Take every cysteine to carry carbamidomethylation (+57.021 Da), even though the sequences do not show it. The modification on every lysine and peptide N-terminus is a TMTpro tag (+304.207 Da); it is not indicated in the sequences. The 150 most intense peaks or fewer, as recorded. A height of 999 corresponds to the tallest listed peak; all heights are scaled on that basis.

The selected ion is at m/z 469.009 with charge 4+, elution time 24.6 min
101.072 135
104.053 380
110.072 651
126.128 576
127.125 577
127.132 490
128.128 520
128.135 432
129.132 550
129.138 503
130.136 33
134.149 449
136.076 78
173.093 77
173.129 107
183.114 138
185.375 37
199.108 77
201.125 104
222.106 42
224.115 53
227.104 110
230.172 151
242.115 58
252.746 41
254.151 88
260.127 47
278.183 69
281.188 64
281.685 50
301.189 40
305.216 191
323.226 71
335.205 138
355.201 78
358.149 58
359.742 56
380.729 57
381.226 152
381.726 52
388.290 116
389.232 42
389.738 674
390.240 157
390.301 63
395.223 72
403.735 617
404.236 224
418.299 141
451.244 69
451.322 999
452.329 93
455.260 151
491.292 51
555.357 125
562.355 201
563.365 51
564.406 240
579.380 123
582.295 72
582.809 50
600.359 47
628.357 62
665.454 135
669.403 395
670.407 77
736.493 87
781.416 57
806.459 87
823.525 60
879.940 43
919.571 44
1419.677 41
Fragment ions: 451.322: y1 +K, 579.380: y2 +Q, 418.299: b1 +I, 555.357: b2 +H, 278.183: b2^2+, 669.403: b3 +N, 335.205: b3^2+, 806.459: b4 +H, 403.735: b4^2+, 562.355: y2-NH3, 395.223: b4-NH3^2+, 390.301: a1, 199.108: PE-CO internal, 227.104: PE internal, 101.072: Imm-Q, 104.053: Imm-M, 110.072: Imm-H, 305.216: cleaved tag, 126.128: reporter, 127.125: reporter, 127.132: reporter, 128.128: reporter, 128.135: reporter, 129.132: reporter, 129.138: reporter, 130.136: reporter, 134.149: reporter, 404.236: b4^2+ isotope, 452.329: y1 isotope, 670.407: b3 isotope
Interpretation: IHNHMPEMQK
Match probability: 99%
Theoretical neutral mass: 1871.9995 Da | Bond coverage: 6 of 9 | Protein: Mitochondrial inner membrane protein OXA1L (Oxa1l, Q8BGA9) | Residues: 164-173 | Organism: Mus musculus | Observed mass: 1872.007 Da | Residues whose order the peaks leave open: M5-M8

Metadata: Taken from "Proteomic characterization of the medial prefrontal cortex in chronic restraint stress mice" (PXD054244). Origin (species): Mus musculus. The sample: material: medial prefrontal cortex. For digestion, trypsin was used. The instrument used was Orbitrap Fusion Lumos.